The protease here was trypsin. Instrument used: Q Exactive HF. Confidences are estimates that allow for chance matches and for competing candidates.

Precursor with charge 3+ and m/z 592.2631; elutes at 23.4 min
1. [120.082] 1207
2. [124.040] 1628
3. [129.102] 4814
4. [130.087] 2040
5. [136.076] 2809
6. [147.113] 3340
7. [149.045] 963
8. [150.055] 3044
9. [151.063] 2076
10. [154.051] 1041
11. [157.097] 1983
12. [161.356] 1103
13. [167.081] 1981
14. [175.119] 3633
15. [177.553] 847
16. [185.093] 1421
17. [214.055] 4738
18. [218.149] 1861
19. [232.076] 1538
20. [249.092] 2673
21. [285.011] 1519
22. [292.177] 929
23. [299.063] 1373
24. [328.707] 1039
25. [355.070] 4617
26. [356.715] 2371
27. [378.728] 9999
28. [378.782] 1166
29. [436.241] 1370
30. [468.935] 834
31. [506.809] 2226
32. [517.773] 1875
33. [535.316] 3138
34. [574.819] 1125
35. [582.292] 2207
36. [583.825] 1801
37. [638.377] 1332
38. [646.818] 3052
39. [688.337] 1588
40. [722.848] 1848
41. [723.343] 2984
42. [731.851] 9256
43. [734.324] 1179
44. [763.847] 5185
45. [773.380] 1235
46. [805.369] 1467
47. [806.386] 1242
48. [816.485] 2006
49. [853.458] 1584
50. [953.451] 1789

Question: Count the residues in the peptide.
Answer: Length: 14 residues.

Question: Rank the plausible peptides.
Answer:
#1 TM(+15.99)SM(+15.99)EEYDTPNLRR [firm, 99%]

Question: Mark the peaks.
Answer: 378.73 is y6++, 731.85 is y12-CH4SO++, 763.85 is y12++, 175.12 is y1, 646.82 is y10++, 136.08 is Y immonium, 249.09 is b2, 582.29 is y9++, 517.77 is y8++, 853.46 is y7-H2O, 185.09 is b2-CH4SO, 436.24 is y7++, 638.38 is y5-NH3

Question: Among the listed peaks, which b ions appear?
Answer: b2.

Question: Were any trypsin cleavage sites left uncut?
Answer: Number missed: 1, directly after R13.